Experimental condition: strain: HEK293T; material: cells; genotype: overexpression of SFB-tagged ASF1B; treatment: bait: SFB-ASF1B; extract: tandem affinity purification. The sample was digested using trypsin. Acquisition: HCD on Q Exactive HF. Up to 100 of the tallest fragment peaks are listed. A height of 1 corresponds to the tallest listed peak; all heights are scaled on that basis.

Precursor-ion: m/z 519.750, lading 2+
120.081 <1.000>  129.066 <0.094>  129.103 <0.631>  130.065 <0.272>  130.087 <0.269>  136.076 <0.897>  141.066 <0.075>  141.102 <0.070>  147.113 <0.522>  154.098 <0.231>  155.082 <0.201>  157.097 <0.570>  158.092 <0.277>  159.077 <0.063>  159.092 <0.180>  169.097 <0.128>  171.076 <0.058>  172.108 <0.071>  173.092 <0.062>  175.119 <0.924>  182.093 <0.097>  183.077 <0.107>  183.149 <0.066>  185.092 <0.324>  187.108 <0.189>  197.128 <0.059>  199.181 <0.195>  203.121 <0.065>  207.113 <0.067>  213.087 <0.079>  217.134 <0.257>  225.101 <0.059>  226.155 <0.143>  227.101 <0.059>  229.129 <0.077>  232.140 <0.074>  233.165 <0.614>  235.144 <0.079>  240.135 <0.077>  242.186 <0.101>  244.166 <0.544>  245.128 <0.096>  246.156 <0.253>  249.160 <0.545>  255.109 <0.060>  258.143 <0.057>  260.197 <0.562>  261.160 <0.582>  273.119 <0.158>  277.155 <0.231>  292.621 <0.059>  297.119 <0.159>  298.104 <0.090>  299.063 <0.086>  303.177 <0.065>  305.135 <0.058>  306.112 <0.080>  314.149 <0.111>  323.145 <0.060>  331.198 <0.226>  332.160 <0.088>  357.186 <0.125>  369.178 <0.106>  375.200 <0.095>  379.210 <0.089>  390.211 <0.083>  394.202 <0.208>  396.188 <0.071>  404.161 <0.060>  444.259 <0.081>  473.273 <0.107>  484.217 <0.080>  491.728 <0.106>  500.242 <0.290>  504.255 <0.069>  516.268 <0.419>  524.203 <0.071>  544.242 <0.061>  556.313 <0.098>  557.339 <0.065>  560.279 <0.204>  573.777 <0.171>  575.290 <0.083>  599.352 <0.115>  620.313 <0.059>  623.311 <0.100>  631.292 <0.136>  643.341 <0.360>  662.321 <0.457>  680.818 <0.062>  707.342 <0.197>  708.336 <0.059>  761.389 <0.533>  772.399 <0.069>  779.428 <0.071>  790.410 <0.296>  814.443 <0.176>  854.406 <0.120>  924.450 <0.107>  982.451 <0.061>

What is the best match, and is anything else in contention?
SPFSM(+15.99)AASPK, confident

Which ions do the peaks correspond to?
120.081 -> immonium F | 129.103 -> y1-H2O | 157.097 -> a2 | 244.166 -> y2 | 147.113 -> y1 | 643.341 -> y7-CH4SO | 185.092 -> b2 | 790.410 -> y8-CH4SO | 130.087 -> y1-NH3 | 331.198 -> y3 | 707.342 -> y7 | 226.155 -> y2-H2O | 854.406 -> y8 | 314.149 -> b3-H2O | 473.273 -> y5 | 556.313 -> y6-CH4SO | 332.160 -> b3 | 306.112 -> SM(+15.99)A internal | 620.313 -> y6

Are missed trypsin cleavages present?
No site was missed.

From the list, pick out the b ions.
b2 and b3.

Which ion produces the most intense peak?
The ion observed at m/z 120.081 is immonium F. It represents the immonium ion of phenylalanine.